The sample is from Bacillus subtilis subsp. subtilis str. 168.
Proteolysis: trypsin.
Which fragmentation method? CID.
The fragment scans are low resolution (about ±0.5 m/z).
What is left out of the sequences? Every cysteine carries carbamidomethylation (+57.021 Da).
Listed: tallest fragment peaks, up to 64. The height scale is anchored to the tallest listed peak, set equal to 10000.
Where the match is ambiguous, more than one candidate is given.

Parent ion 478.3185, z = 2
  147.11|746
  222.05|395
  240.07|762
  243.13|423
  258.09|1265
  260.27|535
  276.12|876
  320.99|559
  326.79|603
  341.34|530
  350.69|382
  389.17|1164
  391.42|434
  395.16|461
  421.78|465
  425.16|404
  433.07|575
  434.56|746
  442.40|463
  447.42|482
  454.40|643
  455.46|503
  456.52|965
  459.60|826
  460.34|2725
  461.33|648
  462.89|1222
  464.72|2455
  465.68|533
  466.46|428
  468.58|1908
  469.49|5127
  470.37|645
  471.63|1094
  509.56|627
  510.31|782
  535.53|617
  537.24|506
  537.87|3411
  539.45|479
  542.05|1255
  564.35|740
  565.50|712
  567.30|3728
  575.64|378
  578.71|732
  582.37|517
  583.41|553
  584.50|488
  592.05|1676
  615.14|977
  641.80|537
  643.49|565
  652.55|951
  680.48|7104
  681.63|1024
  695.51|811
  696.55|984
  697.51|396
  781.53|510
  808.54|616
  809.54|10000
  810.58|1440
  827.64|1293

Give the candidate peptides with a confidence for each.
LARLLLEK, probability 0.95

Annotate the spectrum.
- y1+, 147.11
- y2-H2O+, 258.09
- y2+, 276.12
- y3+, 389.17
- b4+, 454.40
- parent-H2O++, 469.49
- b5+, 567.30
- b6+, 680.48
- b6+ isotope, 681.63
- a7+, 781.53
- b7+, 809.54
- b7+ isotope, 810.58

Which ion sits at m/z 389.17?
m/z 389.17, ion y3+, the last 3 residues (LEK), charge 1+.

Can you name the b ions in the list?
b4, b5, b6 and b7.

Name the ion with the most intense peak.
What appears at m/z 809.54 is b7+, namely the first 7 residues (LARLLLE), charge 1+.

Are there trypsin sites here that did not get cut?
No cut occurred after R3, so the count is 1.